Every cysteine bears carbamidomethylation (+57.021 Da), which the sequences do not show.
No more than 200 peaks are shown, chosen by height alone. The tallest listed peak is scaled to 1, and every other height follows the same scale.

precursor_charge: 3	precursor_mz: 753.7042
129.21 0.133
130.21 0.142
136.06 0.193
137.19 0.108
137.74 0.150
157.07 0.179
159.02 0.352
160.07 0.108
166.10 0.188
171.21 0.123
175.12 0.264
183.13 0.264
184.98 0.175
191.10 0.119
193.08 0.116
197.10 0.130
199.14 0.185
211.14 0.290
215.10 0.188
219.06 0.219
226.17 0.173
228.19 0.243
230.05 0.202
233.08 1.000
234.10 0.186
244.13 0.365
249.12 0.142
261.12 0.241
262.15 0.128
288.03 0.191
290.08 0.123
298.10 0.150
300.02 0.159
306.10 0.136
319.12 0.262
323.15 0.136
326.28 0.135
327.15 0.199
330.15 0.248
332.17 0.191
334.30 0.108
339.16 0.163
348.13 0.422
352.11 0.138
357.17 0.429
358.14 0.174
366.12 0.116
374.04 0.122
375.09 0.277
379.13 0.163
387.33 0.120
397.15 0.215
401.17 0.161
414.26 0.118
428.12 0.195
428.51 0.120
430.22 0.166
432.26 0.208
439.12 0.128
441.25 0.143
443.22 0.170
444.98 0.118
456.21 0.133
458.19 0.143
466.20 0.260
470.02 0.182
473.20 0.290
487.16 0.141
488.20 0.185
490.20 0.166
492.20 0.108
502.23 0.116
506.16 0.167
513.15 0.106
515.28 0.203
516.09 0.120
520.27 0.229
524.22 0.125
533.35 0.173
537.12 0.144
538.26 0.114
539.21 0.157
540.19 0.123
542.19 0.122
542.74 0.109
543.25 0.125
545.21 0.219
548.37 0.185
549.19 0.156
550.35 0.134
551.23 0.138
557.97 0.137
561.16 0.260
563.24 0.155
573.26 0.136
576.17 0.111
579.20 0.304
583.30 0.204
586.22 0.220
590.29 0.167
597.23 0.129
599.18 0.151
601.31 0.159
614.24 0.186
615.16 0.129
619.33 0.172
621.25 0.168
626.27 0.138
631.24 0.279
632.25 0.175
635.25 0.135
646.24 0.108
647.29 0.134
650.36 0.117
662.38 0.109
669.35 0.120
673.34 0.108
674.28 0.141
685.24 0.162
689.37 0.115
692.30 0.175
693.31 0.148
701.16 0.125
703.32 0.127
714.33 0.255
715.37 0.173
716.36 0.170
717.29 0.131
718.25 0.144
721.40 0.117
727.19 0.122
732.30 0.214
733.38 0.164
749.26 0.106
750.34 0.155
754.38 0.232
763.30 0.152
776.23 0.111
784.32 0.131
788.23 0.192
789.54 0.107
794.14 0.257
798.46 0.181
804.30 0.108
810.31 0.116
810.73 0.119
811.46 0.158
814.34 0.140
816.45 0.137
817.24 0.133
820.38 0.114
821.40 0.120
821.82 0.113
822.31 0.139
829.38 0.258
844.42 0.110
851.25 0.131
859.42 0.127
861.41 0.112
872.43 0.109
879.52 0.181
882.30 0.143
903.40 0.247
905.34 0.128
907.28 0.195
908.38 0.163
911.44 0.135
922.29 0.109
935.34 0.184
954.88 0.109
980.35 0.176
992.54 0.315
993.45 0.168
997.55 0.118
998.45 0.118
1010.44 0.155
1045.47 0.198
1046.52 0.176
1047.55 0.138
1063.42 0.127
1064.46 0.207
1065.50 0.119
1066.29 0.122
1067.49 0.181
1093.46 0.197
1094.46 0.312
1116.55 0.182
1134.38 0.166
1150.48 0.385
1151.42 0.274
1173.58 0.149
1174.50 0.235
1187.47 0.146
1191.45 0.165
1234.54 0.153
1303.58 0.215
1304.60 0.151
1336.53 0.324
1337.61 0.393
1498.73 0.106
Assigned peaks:
ion	m/z
y2	244.13
y3	357.17
y4	520.27
y6	714.33
y7	829.38
y8	992.54
y9	1063.42
y10	1150.48
y11	1336.53
b2	261.12
b3	348.13
b5	626.27
b7	810.31
y3-H2O	339.16
y4-H2O	502.23
b3-H2O	330.15
a2	233.08
imm. Y	136.06
imm. W	159.02
y8 M+1	993.45
y10 M+1	1151.42
Candidate: LFSMFSPIWSAYDGHYLPK
How sure: 99%
Next best: n/a
Theoretical neutral mass: 2258.0870 Da
Precursor error: +1.6 ppm
Intensity explained: 18%
Backbone bonds with an ion: 13 of 18
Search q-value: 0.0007
Organism: Trichodesmium erythraeum
Neutral mass: 2258.091 Da
Order not shown by the fragments: L1-F2, M4-F5, S6-P7, G14-H15, P18-K19

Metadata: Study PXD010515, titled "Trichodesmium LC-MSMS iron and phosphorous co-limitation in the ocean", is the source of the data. This sample is of Trichodesmium erythraeum IMS101 origin. Proteins were subjected to digestion with trypsin. The experiment used Orbitrap Fusion as its mass spectrometer. MS2 resolution: low (0.5 m/z tolerance).